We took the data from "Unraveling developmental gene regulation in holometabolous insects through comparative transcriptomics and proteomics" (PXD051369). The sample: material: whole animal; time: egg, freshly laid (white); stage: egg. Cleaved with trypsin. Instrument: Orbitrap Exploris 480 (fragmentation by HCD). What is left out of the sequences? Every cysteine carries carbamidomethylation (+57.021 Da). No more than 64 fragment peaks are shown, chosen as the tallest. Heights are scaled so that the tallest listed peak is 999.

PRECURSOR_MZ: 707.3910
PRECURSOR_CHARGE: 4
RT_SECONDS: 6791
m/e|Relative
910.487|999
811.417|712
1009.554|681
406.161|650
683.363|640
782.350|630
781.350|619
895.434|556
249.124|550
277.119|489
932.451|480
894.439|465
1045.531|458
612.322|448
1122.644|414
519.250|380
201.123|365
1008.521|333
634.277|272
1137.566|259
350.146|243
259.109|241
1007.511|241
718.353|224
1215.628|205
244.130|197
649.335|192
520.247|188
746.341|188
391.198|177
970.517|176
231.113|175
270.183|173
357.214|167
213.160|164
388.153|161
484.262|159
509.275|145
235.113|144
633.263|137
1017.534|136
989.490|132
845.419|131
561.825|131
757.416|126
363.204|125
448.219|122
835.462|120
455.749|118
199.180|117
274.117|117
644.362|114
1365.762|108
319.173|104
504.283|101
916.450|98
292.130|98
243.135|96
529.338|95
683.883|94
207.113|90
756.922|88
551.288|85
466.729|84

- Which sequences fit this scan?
  TVVPHDPEGILGVFSGVLVVQAGAHATR, 99%

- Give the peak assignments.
  484.26 → y4
612.32 → y6
683.36 → y7
811.42 → y8
910.49 → y9
455.75 → y9^2
1009.55 → y10
1122.64 → y11
561.83 → y11^2
1365.76 → y14
756.92 → y15^2
201.12 → b2
649.34 → b6
932.45 → b9
466.73 → b9^2
1045.53 → b10
1215.63 → b12
1017.53 → a10
244.13 → SGV internal
270.18 → LGV internal
274.12 → FSG-18 internal
292.13 → FSG internal
350.15 → PHD internal
357.21 → SGVL internal
391.20 → GVFS internal
633.26 → PHDPEG internal

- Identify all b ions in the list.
  b2, b6, b9, b10 and b12.